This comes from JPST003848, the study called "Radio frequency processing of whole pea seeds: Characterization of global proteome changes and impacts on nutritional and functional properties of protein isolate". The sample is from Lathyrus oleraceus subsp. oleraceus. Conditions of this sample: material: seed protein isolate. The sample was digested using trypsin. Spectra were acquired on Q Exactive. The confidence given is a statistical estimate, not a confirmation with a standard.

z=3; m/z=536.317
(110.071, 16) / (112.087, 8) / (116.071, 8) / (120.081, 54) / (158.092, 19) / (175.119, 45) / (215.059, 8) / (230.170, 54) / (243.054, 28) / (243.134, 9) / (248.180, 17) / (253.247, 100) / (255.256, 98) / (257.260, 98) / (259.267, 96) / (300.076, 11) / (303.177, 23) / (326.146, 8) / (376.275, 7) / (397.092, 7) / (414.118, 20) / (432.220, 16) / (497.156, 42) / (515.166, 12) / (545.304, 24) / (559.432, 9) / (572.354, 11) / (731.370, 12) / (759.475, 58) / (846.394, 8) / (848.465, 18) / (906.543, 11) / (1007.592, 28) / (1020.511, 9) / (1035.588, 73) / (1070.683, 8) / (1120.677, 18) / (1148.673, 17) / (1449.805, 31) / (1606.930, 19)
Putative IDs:
1. [TMT6plex]-K[TMT6plex]GDFELVGQR, probability 0.99
Calculated monoisotopic mass: 1605.9244 Da
Bonds covered: 7 of 9
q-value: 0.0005
Order taken from the database: G2-D3, V7-G8
Explained peaks: y1 = 175.12; y2 = 303.18; y5 = 572.35; y7 = 848.47; y9 = 1020.51; b3 = 759.48; b4 = 906.54; b5 = 1035.59; b6 = 1148.67; y1-NH3 = 158.09; a1 = 559.43; a5 = 1007.59; a6 = 1120.68; p = 1606.93; imm. R-NH3 = 112.09; imm. F = 120.08; cleaved tag = 230.17